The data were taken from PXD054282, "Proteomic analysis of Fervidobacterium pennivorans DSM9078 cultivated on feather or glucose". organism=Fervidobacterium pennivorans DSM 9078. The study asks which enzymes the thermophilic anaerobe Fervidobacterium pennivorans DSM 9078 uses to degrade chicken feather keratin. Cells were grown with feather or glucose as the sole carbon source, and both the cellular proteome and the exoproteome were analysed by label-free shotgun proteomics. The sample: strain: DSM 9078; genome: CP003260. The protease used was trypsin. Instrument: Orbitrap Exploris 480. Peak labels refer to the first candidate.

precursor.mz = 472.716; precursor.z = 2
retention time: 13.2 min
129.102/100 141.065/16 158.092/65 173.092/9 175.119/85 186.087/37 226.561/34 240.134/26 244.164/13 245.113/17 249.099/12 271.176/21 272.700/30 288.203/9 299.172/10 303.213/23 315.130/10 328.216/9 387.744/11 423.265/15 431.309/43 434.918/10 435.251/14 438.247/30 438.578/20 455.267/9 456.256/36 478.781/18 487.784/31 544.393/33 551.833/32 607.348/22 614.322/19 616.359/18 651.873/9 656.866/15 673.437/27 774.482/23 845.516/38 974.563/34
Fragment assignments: y1-NH3 = 158.092, y1 = 175.119, b2-H2O = 249.099, y2-NH3 = 271.176, y2 = 288.203, y5-CH4SO = 614.322
Peptide matches:
1. EHM(ox)NELR 90%
Explained intensity: 20% | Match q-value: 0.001 | Protein match: Iron only hydrogenase large subunit (Ferpe_0857, H9UBS8) | Organism: Fervidobacterium pennivorans | Measured neutral mass: 943.417 Da